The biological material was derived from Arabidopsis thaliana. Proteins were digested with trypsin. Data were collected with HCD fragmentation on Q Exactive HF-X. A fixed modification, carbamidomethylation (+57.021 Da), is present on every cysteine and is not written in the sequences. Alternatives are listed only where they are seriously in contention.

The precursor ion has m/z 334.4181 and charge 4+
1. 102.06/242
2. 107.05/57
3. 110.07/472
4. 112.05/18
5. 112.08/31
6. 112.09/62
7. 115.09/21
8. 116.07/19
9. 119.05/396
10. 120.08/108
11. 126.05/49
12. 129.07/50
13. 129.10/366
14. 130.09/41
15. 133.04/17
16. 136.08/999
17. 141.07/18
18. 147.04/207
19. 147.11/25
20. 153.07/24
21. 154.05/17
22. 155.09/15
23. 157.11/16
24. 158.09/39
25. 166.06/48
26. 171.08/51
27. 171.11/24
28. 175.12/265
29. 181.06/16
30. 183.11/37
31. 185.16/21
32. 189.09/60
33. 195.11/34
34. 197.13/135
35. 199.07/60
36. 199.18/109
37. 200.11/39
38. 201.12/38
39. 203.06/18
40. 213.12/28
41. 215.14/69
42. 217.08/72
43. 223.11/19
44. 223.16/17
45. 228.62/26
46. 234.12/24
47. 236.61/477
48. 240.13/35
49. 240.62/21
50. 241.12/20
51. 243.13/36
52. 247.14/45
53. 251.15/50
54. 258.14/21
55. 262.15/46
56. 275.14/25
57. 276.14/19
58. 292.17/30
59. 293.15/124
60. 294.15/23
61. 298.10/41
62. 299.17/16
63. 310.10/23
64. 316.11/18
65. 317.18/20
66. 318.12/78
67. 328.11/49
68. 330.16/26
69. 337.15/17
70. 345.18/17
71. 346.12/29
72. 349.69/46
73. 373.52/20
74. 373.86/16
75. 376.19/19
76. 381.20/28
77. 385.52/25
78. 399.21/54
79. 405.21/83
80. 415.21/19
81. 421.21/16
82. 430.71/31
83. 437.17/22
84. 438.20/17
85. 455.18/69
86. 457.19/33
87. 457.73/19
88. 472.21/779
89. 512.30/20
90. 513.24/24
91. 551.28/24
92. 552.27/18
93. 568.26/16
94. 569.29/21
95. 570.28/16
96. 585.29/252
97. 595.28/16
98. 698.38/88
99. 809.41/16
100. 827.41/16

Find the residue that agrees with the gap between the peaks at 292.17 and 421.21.
The spacing of 129.04 matches glutamate (E), whose residue mass is 129.04.

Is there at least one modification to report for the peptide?
No, none to report.

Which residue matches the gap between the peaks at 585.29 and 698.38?
The observed gap, 113.09, agrees with the residue mass of leucine or isoleucine (L/I), 113.08.

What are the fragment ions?
175.12 -> y1, 472.21 -> y3, 236.61 -> y3++, 585.29 -> y4, 293.15 -> y4++, 698.38 -> y5, 349.69 -> y5++, 827.41 -> y6, 457.73 -> y7++, 292.17 -> b2, 421.21 -> b3, 157.11 -> y1-H2O, 158.09 -> y1-NH3, 318.12 -> y2-NH3, 455.18 -> y3-NH3, 568.26 -> y4-NH3, 809.41 -> y6-H2O, 405.21 -> y6-H2O++, 513.24 -> y8-H2O++, 275.14 -> b2-NH3, 330.16 -> p-NH3++++, 189.09 -> internal-ES-CO, 199.07 -> internal-ES-H2O, 215.14 -> internal-EL-CO, 217.08 -> internal-ES, 223.16 -> internal-IH-CO, 240.13 -> internal-KE-H2O, 243.13 -> internal-EL, 251.15 -> internal-IH, 258.14 -> internal-KE, 298.10 -> internal-HC, 328.11 -> internal-ESE-H2O, 345.18 -> internal-KES, 346.12 -> internal-ESE, 102.06 -> immonium E, 110.07 -> immonium H, 112.09 -> immonium R-NH3, 133.04 -> immonium C(cam), 136.08 -> immonium Y

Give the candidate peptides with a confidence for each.
YKESELIHCR
How sure: 99%

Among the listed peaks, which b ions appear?
b2 and b3.

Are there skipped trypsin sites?
Yes; the enzyme missed 1, after K2.

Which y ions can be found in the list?
y1, y3, y4, y5, y6 and y7.

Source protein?
Chlorophyll a-b binding protein 6, chloroplastic (LHCA1, Q01667), residues 83 to 92.